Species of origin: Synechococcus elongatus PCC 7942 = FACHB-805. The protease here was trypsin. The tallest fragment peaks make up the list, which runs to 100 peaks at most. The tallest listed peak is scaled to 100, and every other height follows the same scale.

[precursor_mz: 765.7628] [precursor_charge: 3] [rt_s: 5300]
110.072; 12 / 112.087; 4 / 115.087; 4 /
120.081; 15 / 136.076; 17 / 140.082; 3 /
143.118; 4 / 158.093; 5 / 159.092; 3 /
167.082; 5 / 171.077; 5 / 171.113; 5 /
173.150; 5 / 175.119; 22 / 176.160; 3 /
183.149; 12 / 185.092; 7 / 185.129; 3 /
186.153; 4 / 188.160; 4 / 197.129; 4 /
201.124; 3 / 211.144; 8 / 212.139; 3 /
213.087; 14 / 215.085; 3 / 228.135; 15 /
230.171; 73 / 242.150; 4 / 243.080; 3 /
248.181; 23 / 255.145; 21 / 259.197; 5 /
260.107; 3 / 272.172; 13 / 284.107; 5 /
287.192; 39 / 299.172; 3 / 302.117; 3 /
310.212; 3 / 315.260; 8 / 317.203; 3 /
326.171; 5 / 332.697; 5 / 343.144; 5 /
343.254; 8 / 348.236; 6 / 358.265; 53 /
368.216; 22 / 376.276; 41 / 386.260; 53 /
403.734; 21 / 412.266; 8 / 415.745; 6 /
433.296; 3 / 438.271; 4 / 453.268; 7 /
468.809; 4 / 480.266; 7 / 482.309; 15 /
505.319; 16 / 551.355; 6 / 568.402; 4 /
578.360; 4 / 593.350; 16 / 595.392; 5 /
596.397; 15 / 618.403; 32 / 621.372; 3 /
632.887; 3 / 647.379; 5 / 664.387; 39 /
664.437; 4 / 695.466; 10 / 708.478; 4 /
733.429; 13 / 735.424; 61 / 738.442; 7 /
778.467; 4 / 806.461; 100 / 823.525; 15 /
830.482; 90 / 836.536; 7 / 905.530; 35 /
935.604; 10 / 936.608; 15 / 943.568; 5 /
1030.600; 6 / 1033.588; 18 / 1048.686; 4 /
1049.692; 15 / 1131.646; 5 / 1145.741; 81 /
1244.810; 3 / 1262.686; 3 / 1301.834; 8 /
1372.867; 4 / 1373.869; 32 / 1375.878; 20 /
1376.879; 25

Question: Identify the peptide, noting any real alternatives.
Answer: [TMT6plex]-SYLAAAVQMTSLPDLEK[TMT6plex], 0.99

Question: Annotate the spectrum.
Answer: immonium Y 136.076, cleaved tag 230.171, internal-AAV 242.150, internal-AVQ 299.172, b1 317.203, internal-LPD 326.171, y1-H2O 358.265, y1 376.276, y5^2+ 415.745, b2 480.266, y2 505.319, b3 593.350, y3 618.403, b4 664.387, y4 733.429, b5 735.424, a6 778.467, b6 806.461, y5 830.482, b7 905.530, y6 943.568, y7 1030.600, b8 1033.588, y8 1131.646, y9 1262.686
Likely interfering peptide: [TMT6plex]-GVPIVQLLPIPR [z=2] - y1 175.119, y2 272.172, b2 386.260, y4 482.309, y5 595.392, b4 596.397, b5 695.466, y6 708.478, b6 823.525, y7 836.536, y8 935.604, b7 936.608, y9 1048.686, b8 1049.692, y10 1145.741, y11 1244.810